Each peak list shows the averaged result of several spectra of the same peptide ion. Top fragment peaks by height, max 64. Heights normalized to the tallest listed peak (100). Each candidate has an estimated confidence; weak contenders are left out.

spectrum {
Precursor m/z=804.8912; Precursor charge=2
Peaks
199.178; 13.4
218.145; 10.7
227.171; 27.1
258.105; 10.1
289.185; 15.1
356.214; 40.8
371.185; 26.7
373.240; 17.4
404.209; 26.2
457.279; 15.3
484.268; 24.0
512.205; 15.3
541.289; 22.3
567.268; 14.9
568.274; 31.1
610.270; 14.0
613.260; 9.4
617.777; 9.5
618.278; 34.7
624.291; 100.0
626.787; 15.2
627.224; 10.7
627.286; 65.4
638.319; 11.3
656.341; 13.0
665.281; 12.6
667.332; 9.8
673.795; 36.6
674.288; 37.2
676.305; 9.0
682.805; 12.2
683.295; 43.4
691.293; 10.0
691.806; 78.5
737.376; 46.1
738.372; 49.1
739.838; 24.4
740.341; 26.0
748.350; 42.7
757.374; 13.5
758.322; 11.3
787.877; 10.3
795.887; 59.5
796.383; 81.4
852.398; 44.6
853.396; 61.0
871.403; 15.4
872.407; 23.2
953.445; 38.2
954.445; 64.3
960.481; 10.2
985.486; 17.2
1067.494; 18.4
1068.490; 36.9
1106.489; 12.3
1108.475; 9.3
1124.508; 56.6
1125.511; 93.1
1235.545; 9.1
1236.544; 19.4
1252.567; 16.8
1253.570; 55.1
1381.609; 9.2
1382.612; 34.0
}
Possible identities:
1. LLEQGN[Deamidated]TDLGYDAAK	fairly high
2. LLEQ[Deamidated]GNTDLGYDAAK	very low
Modified residues: deamidation on N6
Formula: C69H109N17O27
Theoretical neutral mass: 1607.7679 Da
Bond coverage: 13 of 14
Assignments, assuming the first: y6 624.291, y11 1125.511, precursor-NH3^2 796.383, y13^2 691.806, y12^2 627.286, precursor-H2O^2 795.887, y12 1253.570, y7 737.376, y8 852.398, y13-NH3^2 683.295, y14^2 748.350, b3 356.214, y9 953.445, y10 1068.490, y12-H2O^2 618.278, y13 1382.612, b2 227.171, LEQ internal 371.185, y4 404.209, b7-NH3 740.341, y14-NH3^2 739.838, b4 484.268, b8 872.407, b5 541.289, y12-NH3 1236.544, b9 985.486, y3 289.185, y5 567.268, b7 757.374, a2 199.178, b6 656.341, y13-H2O^2 682.805, b6-H2O 638.319, y2 218.145, EQ internal 258.105, y11-NH3 1108.475, y12-H2O 1235.545

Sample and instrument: The sample comes from Zea mays. Fragmentation was carried out by CID.